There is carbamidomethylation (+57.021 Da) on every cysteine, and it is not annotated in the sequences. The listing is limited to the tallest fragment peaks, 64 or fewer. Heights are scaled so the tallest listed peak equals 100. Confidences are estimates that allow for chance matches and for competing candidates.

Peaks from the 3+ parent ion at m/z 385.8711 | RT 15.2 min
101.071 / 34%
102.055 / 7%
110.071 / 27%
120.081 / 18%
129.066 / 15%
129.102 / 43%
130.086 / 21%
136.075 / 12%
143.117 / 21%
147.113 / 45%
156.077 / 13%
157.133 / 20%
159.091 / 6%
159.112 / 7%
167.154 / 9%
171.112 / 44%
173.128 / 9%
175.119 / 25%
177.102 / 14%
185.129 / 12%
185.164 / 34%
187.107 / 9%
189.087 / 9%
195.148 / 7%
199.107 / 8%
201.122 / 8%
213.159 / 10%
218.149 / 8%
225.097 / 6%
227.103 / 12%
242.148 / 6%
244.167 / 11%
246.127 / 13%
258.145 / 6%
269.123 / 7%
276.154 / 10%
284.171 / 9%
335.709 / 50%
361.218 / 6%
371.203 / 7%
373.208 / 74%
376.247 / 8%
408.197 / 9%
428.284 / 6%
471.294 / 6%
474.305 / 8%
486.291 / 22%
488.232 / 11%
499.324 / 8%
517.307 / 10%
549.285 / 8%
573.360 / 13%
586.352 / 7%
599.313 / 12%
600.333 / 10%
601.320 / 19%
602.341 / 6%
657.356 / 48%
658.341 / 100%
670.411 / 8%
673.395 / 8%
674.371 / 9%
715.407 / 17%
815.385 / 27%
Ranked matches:
- GALVSEDLSHK (prob. 0.99)
Modifications: none
Calculated monoisotopic mass: 1154.5932 Da
Mass error: -1.5 ppm
Matched intensity: 25%
Cleavages seen: 7 of 10
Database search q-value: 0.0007
Termini: one end was not made by the enzyme
Peak labels: 101.071 (a2), 102.055 (immonium E), 110.071 (immonium H), 129.066 (b2), 129.102 (y1-H2O), 130.086 (y1-NH3), 147.113 (y1), 177.102 (y3-H2O²⁺), 242.148 (b3), 284.171 (y2), 371.203 (y3), 408.197 (y7²⁺), 599.313 (y5), 815.385 (y7)

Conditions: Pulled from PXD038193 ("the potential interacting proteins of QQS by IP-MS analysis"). The sample is from Arabidopsis thaliana. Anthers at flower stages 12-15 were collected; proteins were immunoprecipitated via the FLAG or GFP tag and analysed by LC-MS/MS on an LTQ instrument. Sample conditions: material: anthers; time: flower stage 12-15; genotype: QQS overexpression (35S:QQS-Flag); extract: anti-FLAG immunoprecipitation. Enzyme used for proteolysis: trypsin. The peptide ions were fragmented by HCD; the mass spectrometer was LTQ.